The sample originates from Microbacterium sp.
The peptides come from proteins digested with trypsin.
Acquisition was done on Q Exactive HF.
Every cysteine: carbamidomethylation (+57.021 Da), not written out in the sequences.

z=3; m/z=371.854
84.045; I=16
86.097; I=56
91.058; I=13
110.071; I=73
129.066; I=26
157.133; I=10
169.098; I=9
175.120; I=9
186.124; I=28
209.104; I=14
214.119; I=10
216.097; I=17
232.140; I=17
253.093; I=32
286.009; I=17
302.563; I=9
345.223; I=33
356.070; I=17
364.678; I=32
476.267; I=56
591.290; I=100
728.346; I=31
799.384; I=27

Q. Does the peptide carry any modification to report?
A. No, there is none to report.

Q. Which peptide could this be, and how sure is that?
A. TNVAHDMLGR
Probability: 0.99
Alternatives: none close

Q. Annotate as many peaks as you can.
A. 86.097 (imm. L/I), 110.071 (imm. H), 175.120 (y1), 186.124 (int(NV-CO)), 209.104 (int(AH)), 214.119 (int(NV)), 216.097 (b2), 232.140 (y2), 253.093 (int(HD)), 345.223 (y3), 364.678 (y6^2+), 476.267 (y4), 591.290 (y5), 728.346 (y6), 799.384 (y7)

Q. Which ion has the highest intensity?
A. m/z 591.290 represents y5, namely the last 5 residues (DMLGR), charge 1+.

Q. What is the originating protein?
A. ATP synthase subunit a (atpB, A0AAD3X6T8, Microbacterium maritypicum), residues 88 to 97.

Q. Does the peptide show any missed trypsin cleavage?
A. Count: 0.